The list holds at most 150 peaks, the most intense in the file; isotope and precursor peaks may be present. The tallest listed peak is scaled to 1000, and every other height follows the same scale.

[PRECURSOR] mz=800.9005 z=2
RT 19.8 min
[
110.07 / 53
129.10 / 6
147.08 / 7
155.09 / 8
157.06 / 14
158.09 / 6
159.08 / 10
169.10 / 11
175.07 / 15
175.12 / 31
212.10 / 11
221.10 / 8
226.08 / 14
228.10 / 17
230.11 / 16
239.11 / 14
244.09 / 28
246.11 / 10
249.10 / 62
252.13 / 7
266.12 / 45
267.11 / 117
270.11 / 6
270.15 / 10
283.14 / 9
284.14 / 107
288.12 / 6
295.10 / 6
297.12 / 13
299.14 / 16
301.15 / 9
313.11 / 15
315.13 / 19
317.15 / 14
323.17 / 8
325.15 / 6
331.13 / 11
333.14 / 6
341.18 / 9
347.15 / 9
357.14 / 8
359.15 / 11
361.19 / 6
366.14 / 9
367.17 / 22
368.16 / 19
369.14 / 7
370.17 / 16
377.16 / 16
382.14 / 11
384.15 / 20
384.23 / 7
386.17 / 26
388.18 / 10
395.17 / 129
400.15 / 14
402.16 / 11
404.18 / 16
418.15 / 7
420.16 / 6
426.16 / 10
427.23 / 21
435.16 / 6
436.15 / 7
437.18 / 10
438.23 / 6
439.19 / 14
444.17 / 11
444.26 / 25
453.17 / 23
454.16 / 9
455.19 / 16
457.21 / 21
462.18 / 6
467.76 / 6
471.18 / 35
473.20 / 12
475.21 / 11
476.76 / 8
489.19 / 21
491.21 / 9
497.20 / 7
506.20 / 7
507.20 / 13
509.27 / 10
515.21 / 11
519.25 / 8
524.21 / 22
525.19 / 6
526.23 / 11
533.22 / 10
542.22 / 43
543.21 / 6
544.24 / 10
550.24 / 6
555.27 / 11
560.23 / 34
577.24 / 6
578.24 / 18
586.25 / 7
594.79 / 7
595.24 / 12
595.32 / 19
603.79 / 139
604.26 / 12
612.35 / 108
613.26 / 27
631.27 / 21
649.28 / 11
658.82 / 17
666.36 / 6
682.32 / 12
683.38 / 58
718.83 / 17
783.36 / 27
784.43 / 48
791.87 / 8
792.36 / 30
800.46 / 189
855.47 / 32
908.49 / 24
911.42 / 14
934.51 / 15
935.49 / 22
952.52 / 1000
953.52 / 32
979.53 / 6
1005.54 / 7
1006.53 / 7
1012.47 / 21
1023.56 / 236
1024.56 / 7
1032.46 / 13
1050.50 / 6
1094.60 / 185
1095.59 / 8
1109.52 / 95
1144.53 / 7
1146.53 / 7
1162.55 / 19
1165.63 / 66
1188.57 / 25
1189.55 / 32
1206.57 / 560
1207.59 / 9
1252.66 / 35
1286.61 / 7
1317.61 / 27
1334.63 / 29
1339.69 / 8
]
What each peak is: y1 (175.12) | y4 (444.26) | y6 (612.35) | y7 (683.38) | y8 (784.43) | y9 (855.47) | y10 (952.52) | y10^2 (476.76) | y11 (1023.56) | y12 (1094.60) | y13 (1165.63) | y14 (1252.66) | y15 (1339.69) | b2 (175.07) | b7 (578.24) | b8 (649.28) | y1-NH3 (158.09) | y4-NH3 (427.23) | y6-NH3 (595.32) | y7-NH3 (666.36) | y10-H2O (934.51) | y10-NH3 (935.49) | y10-H2O^2 (467.76) | y11-H2O (1005.54) | y11-NH3 (1006.53) | b2-H2O (157.06) | b3-H2O (244.09) | b4-H2O (331.13) | b5-H2O (418.15) | b6-H2O (489.19) | b7-H2O (560.23) | b8-H2O (631.27) | a2 (147.08) | int(SA) (159.08) | int(AP) (169.10) | int(SAA-H2O) (212.10) | int(SSA-H2O) (228.10) | int(SAA) (230.11) | int(SSA) (246.11) | int(PAT-H2O) (252.13) | int(PAT) (270.15) | int(SAAA) (301.15) | int(SSAA) (317.15) | int(SSSA) (333.14) | int(APAT) (341.18) | int(PATAP) (438.23) | int(PATAPA) (509.27) | y10 iso1 (953.52) | y11 iso1 (1024.56) | y12 iso1 (1095.59)
Assignment: SSSSSAAAPATAPAPTAR 99%
Chemical formula: C65H109N21O26
Theoretical neutral mass: 1599.7853 Da
Mass error: +0.7 ppm
Share of listed intensity explained: 46%
Protein match: Tyrosine kinase-like (TKL) protein (TGME49_234970, S8GEB4)
Neutral mass: 1599.786 Da

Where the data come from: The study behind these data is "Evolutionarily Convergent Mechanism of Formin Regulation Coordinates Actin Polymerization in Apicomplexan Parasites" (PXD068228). Material from Toxoplasma gondii ME49 was analysed. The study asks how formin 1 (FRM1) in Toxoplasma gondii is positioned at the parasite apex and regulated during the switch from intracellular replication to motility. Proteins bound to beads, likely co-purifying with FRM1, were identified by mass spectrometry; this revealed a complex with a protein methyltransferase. Sample details: strain: ME49; extract: in-gel tryptic digest. The digesting enzyme was trypsin. MS instrument: Orbitrap Eclipse.